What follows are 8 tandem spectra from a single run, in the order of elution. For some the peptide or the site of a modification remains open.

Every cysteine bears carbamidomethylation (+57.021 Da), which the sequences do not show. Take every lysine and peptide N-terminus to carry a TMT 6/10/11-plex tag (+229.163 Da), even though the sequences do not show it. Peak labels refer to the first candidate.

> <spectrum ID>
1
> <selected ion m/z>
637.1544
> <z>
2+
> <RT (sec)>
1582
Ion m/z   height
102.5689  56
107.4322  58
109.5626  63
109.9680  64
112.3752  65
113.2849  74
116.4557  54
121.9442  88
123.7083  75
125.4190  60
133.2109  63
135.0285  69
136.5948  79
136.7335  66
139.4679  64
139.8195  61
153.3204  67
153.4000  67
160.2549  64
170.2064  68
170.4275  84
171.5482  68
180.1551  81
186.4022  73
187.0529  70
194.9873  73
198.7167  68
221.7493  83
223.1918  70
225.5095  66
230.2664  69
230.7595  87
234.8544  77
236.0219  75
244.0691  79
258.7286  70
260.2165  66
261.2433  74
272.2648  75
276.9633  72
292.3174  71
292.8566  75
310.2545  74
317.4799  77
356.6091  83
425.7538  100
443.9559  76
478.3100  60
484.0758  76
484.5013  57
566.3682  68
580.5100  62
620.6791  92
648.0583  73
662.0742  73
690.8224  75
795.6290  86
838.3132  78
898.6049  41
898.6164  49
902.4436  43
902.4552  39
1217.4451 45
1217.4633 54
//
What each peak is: nothing assigned
Best match: unassigned
Precursor neutral mass: 1272.294 Da

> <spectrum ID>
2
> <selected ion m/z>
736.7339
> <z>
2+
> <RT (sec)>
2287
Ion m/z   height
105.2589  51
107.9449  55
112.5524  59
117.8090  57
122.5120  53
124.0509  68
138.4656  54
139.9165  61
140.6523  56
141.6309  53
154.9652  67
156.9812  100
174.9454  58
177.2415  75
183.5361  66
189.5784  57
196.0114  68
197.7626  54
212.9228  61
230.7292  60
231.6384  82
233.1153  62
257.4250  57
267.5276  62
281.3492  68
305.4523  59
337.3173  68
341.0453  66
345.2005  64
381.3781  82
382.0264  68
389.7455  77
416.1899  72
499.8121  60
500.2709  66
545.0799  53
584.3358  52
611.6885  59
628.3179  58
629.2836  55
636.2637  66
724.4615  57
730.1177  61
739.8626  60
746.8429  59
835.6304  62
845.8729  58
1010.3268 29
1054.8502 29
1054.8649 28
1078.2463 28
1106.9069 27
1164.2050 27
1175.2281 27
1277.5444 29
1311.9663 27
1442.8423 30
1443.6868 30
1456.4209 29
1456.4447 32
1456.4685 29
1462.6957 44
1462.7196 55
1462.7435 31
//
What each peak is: nothing assigned
Best match: unknown
Precursor neutral mass: 1471.453 Da

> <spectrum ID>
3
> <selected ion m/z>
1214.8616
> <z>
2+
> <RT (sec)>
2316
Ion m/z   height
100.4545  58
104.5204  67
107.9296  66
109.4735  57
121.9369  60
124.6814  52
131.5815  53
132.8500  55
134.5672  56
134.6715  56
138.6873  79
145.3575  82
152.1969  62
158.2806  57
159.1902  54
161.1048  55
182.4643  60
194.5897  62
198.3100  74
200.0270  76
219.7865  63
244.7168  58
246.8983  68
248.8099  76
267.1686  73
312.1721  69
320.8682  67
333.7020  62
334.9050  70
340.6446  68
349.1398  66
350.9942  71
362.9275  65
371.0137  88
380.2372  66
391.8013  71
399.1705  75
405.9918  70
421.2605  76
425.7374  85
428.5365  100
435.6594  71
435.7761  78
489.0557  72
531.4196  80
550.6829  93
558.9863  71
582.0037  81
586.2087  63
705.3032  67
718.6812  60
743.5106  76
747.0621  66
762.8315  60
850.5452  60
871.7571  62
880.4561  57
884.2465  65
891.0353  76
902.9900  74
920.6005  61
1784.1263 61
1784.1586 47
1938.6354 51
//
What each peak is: nothing assigned
Best match: no confident match
Precursor neutral mass: 2427.709 Da

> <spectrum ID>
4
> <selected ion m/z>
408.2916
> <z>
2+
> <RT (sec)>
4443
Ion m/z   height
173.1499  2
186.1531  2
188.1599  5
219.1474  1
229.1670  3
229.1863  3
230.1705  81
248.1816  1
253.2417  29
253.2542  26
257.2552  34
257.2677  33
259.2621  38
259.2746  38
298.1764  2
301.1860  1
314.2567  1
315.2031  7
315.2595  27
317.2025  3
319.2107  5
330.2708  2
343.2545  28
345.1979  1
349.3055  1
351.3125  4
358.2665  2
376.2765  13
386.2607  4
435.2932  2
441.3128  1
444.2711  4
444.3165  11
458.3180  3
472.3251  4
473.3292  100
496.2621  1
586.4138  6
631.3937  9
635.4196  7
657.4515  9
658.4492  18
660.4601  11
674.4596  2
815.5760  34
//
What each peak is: nothing assigned
Best match: no reliable match
Precursor neutral mass: 814.569 Da

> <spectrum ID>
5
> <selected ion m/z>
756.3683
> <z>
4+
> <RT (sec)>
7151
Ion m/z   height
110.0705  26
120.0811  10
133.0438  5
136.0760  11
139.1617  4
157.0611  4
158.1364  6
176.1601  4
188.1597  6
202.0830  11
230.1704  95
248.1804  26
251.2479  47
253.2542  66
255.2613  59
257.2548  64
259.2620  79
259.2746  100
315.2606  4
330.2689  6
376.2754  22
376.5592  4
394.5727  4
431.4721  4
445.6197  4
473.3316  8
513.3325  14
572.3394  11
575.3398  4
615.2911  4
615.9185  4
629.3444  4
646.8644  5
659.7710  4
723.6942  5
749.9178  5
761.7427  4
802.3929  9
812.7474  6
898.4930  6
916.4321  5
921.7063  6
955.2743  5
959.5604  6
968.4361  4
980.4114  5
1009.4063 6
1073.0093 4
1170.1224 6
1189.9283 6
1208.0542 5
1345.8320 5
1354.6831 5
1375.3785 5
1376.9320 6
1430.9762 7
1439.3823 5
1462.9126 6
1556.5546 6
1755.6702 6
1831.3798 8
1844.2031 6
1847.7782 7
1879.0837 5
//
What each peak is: nothing assigned
Best match: no reliable match
Precursor neutral mass: 3021.444 Da

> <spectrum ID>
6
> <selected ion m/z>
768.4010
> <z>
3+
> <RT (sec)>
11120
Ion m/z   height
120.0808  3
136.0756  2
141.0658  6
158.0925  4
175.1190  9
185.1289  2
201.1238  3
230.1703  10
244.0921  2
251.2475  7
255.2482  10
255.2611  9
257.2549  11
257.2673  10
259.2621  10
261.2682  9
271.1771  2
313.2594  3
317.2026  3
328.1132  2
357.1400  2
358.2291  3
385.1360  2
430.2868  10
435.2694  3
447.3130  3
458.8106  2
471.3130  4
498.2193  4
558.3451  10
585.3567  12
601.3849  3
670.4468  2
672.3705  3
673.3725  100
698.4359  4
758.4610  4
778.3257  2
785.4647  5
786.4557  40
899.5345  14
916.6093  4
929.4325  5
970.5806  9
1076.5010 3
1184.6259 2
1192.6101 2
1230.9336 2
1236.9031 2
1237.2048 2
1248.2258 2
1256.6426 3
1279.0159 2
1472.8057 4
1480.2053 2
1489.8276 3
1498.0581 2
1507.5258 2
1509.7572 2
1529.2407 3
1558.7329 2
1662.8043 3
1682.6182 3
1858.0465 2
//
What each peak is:
y1 +R: 175.1190
y3 +IF: 435.2694
y7: 929.4325
y8 +F: 1076.5010
b1 +Q: 358.2291
b2 +I: 471.3130
b3 +N: 585.3567
b4 +I: 698.4359
b5 +S: 785.4647
y1-NH3: 158.0925
a4: 670.4468
imm(F): 120.0808
imm(Y): 136.0756
cleaved tag: 230.1703
Best match: QINISNLTNFYESDIFR 90%
Modifications: only the fixed ones | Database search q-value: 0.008 | Precursor neutral mass: 2302.181 Da | Order not shown by the fragments: N6-N9, Y11-D14, I15-F16

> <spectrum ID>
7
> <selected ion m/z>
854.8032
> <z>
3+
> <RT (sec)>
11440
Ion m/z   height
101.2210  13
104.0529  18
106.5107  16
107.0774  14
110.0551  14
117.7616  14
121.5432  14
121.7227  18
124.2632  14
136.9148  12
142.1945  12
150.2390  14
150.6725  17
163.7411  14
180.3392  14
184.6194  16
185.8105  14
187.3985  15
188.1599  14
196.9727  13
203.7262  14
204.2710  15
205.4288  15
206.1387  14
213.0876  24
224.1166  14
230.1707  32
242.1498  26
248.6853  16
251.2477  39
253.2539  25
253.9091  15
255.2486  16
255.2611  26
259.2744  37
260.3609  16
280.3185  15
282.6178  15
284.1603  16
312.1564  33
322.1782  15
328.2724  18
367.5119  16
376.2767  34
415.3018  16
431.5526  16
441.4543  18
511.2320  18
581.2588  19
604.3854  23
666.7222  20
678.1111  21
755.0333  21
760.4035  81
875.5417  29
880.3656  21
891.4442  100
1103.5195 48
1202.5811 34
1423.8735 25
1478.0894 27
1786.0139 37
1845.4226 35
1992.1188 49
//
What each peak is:
y1 +K: 376.2767
y3 +EV: 604.3854
y6 +TVA: 875.5417
b5: 760.4035
b6 +M: 891.4442
b8 +PD: 1103.5195
b9 +V: 1202.5811
internal PDV: 312.1564
imm(M): 104.0529
cleaved tag: 230.1707
Best match: ISSNEMPDVIQIMTVAEVK 85%; else anything else 15%
Modifications: only the fixed ones | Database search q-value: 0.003 | Species: Mytilus galloprovincialis | Precursor neutral mass: 2561.388 Da | Order not shown by the fragments: I1-E5, P7-D8, I10-M13, T14-A16, E17-V18

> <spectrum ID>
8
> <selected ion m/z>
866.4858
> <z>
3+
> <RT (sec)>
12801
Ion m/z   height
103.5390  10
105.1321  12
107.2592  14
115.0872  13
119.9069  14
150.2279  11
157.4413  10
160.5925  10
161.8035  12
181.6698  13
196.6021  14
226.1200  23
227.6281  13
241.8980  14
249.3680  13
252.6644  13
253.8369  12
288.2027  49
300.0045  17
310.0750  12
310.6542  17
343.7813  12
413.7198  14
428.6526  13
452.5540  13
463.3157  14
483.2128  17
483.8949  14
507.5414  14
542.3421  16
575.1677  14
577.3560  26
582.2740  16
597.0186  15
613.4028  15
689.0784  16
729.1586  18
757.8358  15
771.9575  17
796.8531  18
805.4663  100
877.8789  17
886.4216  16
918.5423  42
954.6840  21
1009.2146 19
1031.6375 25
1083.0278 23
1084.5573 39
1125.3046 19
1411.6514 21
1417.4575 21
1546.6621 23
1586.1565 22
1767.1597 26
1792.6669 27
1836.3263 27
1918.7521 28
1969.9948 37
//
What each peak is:
y2 +LR: 288.2027
y9: 1084.5573
b3 +VTF: 577.3560
b5 +LD: 805.4663
b6 +L: 918.5423
b7 +L: 1031.6375
Best match: VTFLDLLPQGSLPQDVELDLR 90%
Modifications: only the fixed ones | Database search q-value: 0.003 | Species: Mytilus galloprovincialis | Precursor neutral mass: 2596.436 Da | Order not shown by the fragments: V1-F3, L4-D5, P8-L12, P13-D19, L20-R21

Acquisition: Species: Mytilus galloprovincialis. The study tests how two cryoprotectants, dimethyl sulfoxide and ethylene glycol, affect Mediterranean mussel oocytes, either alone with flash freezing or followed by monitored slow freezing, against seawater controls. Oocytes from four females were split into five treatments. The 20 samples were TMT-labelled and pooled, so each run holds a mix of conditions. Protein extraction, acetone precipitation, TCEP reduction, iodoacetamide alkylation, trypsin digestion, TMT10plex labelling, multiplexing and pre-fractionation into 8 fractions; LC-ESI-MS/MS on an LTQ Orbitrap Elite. Sample details: material: oocytes; multiplexed conditions: seawater control, DMSO 1.5 M, ethylene glycol 1.5 M, each cryoprotectant with flash freezing or monitored slow freezing; fraction: 6. Enzyme: trypsin. Acquisition was done on LTQ Orbitrap Elite.